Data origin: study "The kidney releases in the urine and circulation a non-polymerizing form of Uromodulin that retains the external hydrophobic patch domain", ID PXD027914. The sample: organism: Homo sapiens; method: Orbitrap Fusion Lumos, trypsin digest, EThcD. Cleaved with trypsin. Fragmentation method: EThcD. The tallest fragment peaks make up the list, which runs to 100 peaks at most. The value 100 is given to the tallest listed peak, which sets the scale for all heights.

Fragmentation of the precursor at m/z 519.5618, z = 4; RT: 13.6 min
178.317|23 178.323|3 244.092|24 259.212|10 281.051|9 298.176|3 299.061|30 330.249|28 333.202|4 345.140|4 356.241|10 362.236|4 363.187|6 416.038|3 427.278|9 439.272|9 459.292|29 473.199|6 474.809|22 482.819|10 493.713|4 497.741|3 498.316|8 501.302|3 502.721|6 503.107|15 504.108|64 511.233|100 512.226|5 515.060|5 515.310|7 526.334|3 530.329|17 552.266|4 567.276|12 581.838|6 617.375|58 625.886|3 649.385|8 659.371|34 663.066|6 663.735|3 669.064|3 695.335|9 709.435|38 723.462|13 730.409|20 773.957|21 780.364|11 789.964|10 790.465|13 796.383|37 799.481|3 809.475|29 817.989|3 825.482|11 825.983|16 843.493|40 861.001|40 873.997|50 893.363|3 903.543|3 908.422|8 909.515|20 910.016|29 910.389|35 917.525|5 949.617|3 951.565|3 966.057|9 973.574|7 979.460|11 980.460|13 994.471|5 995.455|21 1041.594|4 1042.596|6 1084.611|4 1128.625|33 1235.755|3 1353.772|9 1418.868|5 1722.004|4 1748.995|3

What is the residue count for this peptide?
It contains 20 residues.

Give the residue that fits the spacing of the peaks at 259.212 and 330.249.
Delta = 71.037; match: alanine (A) (residue mass 71.037).

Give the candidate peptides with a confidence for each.
KLAEAEALTPSKPKPAAKPK (prob. 0.99)

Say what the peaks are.
  259.212 c2
  330.249 c3
  356.241 z3
  362.236 z7++
  427.278 z4
  459.292 c4
  474.809 z9++
  482.819 y9++
  498.316 z5
  515.060 parent-H2O++++
  515.310 parent-H2O++++ isotope
  526.334 y10++
  530.329 c5
  617.375 z12++
  649.385 c19+++
  659.371 c6
  709.435 z14++
  723.462 z7
  730.409 c7
  773.957 z15++
  789.964 c15++
  790.465 c15++ isotope
  809.475 z16++
  825.482 c16++
  825.983 c16++ isotope
  843.493 c8
  861.001 c17++
  873.997 z17++
  909.515 z18++
  910.016 z18++ isotope
  917.525 y18++
  949.617 z9+H
  966.057 z19++
  973.574 c19++
  1041.594 c10
  1128.625 c11
  1353.772 c13
  1418.868 z14+H

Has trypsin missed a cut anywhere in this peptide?
1 in total, after K1.